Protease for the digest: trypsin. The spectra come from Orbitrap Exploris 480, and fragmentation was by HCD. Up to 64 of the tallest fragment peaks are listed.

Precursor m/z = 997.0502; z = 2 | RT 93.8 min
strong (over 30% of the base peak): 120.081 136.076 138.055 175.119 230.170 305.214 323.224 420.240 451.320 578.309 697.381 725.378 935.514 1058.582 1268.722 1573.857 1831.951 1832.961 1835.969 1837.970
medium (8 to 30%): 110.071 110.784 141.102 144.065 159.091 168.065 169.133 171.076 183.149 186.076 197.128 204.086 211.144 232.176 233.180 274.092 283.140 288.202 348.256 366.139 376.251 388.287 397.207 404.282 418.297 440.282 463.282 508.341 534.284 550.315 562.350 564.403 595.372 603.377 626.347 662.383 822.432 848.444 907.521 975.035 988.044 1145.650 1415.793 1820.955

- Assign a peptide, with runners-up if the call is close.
  (+304.21)-DGTFPLPIGESVTVTR
P(correct): 0.99
Runners-up: -

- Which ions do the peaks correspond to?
  175.119 = y1 | 662.383 = y6 | 848.444 = y8 | 1058.582 = y10 | 1268.722 = y12 | 1415.793 = y13 | 1573.857 = y15 | 420.240 = b1 | 578.309 = b3 | 725.378 = b4 | 822.432 = b5 | 935.514 = b6 | 1145.650 = b8 | 626.347 = y12-NH3^2 | 550.315 = a3 | 697.381 = a4 | 907.521 = a6 | 988.044 = p-H2O^2 | 183.149 = PL-CO internal | 211.144 = PL internal | 397.207 = PIGE internal | 120.081 = Imm-F | 305.214 = intact tag